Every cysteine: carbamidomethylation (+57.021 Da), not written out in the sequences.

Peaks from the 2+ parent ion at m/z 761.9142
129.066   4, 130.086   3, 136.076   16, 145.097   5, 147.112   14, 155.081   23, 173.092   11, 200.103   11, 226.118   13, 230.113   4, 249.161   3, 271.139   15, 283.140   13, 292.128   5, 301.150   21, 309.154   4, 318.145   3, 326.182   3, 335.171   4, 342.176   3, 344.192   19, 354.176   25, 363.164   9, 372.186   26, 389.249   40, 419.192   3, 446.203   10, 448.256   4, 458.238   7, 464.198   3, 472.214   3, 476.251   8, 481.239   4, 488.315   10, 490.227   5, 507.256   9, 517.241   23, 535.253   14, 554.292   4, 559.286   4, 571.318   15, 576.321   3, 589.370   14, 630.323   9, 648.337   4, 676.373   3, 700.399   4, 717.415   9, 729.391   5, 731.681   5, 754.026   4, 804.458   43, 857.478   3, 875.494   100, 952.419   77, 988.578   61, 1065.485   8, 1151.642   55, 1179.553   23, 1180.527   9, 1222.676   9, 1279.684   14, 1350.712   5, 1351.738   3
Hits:
1. ATAGAYIASQTVK(gg)K (near certain, 99%)
Mods: a diglycine remnant of ubiquitin on K13 | Theoretical neutral mass: 1521.8151 Da | Precursor error: -0.8 ppm | Intensity explained: 74% | Backbone bonds with an ion: 12 of 13 | Protein: Proteasome subunit beta type-5 (Psmb5, O55234) | Residues: 79-92
Marked peaks:
147.112	y1
389.249	y2
488.315	y3
589.370	y4
717.415	y5
804.458	y6
875.494	y7
988.578	y8
1151.642	y9
576.321	y9²⁺
1222.676	y10
1279.684	y11
173.092	b2
301.150	b4
372.186	b5
535.253	b6
648.337	b7
130.086	y1-NH3
700.399	y5-NH3
857.478	y7-H2O
155.081	b2-H2O
226.118	b3-H2O
283.140	b4-H2O
354.176	b5-H2O
517.241	b6-H2O
630.323	b7-H2O
145.097	a2
344.192	a5
507.256	a6
129.066	int(AG)
200.103	int(AGA)
230.113	int(QT)
292.128	int(GAY)
363.164	int(AGAY)
571.318	int(QTVK(gg))
136.076	immonium Y

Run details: Species: Mus musculus. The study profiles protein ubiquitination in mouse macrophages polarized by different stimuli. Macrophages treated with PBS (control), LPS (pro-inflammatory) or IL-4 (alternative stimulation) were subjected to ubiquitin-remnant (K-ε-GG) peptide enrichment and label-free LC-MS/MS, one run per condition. Conditions of this sample: material: macrophages; treatment: interleukin-4; extract: K-ε-GG ubiquitin remnant peptide enrichment. Digestion enzyme: trypsin. Mass spectrometer: Q Exactive. Fragmentation method: HCD.